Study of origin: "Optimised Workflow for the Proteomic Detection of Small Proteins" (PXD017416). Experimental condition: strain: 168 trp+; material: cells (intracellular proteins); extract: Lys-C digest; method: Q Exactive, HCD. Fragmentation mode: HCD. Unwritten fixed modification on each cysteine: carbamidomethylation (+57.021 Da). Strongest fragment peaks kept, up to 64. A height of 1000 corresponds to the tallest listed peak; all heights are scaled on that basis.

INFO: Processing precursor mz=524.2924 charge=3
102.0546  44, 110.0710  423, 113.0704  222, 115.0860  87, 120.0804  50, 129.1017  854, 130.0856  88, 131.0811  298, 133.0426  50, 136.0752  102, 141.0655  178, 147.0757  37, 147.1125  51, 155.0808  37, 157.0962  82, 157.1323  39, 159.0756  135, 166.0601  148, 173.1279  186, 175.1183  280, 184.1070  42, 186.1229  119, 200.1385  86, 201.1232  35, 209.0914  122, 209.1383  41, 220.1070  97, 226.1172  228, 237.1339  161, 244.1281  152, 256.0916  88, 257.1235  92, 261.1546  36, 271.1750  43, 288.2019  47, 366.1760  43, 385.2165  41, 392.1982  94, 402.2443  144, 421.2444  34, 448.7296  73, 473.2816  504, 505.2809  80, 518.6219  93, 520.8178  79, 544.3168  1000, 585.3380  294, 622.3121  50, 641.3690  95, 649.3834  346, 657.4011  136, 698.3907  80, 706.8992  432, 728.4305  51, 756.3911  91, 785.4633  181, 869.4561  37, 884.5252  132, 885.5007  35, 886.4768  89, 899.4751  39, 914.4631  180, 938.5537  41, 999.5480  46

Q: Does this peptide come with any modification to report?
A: No modification to report.

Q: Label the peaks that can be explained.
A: 175.1183 -> y1, 288.2019 -> y2, 402.2443 -> y3, 473.2816 -> y4, 544.3168 -> y5, 657.4011 -> y6, 785.4633 -> y8, 884.5252 -> y9, 520.8178 -> y10 2+, 585.3380 -> y11 2+, 649.3834 -> y12 2+, 706.8992 -> y13 2+, 505.2809 -> y14 3+, 159.0756 -> b2, 914.4631 -> b9, 271.1750 -> y2-NH3, 385.2165 -> y3-NH3, 698.3907 -> y13-NH3 2+, 141.0655 -> b2-H2O, 256.0916 -> b3-H2O, 448.7296 -> b9-H2O 2+, 131.0811 -> a2, 129.1017 -> int VG-CO, 157.0962 -> int VG, 244.1281 -> int DK, 257.1235 -> int AAN, 102.0546 -> immonium E

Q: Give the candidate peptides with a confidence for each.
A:
  GTDKERVGAIAANIR [0.99]